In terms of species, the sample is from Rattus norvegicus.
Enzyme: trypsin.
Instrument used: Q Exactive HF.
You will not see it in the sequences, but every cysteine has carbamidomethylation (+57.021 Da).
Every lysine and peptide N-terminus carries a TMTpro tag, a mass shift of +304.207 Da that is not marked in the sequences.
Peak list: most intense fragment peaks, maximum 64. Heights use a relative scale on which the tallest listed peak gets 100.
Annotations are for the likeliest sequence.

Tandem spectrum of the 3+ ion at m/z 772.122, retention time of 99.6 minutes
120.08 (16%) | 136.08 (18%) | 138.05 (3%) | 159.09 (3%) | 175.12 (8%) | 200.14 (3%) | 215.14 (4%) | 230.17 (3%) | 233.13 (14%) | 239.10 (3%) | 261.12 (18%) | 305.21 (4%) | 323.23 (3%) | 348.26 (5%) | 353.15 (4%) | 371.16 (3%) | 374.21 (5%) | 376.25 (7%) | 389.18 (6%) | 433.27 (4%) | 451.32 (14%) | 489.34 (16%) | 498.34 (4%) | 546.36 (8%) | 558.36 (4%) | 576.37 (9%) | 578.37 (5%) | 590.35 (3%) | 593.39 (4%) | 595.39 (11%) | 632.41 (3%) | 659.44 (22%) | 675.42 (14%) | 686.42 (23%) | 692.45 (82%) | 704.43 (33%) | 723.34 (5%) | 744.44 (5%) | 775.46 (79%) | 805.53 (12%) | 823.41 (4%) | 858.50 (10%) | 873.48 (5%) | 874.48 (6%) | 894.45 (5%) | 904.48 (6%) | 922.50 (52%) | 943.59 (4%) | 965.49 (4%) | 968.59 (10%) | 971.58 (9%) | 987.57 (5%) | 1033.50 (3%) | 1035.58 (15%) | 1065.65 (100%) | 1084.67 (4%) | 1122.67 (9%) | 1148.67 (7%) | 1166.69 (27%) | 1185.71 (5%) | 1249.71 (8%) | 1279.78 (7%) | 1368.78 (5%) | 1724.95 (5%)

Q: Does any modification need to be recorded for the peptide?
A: Yes, the peptide carries oxidation on M6.

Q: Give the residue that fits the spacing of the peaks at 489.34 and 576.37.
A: Here the gap is 87.03, a match for serine (S) with its residue mass of 87.03.

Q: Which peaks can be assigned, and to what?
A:
175.12 y1
498.34 y4
595.39 y5
692.45 y6
805.53 y7
968.59 y8
1065.65 y9
1166.69 y10
1279.78 y11
376.25 b1
489.34 b2
576.37 b3
704.43 b4
775.46 b5
922.50 b6
1035.58 b7
1148.67 b8
1249.71 b9
578.37 y5-NH3
675.42 y6-NH3
558.36 b3-H2O
686.42 b4-H2O
858.50 b6-CH4SO
904.48 b6-H2O
971.58 b7-CH4SO
1084.67 b8-CH4SO
1185.71 b9-CH4SO
348.26 a1
215.14 internal LT
233.13 internal PY-CO
261.12 internal PY
374.21 internal M(+15.99)LL
136.08 Y immonium
305.21 whole tag

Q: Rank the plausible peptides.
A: ALSQAM(+15.99)LLTPYLPPPLLR (0.99)

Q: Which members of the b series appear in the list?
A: b1, b2, b3, b4, b5, b6, b7, b8 and b9.

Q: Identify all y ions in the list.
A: y1, y4, y5, y6, y7, y8, y9, y10 and y11.

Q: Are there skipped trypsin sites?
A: No, none.